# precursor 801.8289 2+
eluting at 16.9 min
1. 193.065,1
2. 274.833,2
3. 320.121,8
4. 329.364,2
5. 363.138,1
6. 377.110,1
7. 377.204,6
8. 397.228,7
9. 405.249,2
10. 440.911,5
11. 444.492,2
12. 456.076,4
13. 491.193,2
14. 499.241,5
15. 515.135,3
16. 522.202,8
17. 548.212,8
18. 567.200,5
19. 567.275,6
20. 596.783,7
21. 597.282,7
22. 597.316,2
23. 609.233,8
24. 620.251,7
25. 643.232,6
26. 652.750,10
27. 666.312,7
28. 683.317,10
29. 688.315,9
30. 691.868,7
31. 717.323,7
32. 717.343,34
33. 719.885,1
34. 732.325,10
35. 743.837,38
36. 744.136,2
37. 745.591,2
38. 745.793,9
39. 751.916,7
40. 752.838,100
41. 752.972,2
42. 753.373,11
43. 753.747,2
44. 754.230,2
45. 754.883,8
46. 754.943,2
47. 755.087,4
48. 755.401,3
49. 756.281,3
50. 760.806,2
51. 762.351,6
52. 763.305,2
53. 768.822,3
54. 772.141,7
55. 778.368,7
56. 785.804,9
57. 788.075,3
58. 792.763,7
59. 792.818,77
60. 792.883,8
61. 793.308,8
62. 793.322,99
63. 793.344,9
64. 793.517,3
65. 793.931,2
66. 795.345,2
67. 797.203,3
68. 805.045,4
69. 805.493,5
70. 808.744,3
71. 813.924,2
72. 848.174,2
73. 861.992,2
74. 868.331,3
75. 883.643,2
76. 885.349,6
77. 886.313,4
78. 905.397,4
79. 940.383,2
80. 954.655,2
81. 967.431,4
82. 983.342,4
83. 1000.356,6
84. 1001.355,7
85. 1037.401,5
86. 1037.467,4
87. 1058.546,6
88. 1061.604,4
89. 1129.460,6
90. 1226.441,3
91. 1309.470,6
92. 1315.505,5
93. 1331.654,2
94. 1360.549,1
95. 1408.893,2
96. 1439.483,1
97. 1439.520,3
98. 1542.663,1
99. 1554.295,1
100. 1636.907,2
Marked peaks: 377.20 = y3, 567.20 = b4, 596.78 = y10++, 597.28 = y10++ 13C, 688.32 = y12-H3PO4++, 717.34 = y6, 752.84 = prec-H3PO4++, 792.82 = prec-H2O++, 793.31 = prec-NH3++, 793.32 = prec-H2O++ 13C, 886.31 = b7, 1000.36 = b8, 1001.36 = b8 13C, 1226.44 = b10, 1439.52 = b12-NH3
Proposed peptide: ENS(ph)RGFDNPETEK
Chance of being right: 99%
Close rivals: -
PTMs: phosphorylation on S3
Theoretical neutral mass: 1601.6359 Da
Error: +4.6 ppm
Matched intensity: 49%
Backbone bonds with an ion: 5 of 12
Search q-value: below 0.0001
Source protein: Uncharacterized protein KIAA1671 (KIAA1671, Q9BY89)
Observed mass: 1601.643 Da
Order taken from the database: E1-S3, G5-D7, P9-E10, T11-K13

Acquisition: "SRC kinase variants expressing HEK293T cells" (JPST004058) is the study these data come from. Origin (species): Homo sapiens. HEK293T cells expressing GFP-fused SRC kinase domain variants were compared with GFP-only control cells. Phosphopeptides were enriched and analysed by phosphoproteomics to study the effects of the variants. Sample conditions: strain: HEK293T; material: cell lysate; extract: TiO2 phosphopeptide enrichment. Protease for the digest: trypsin.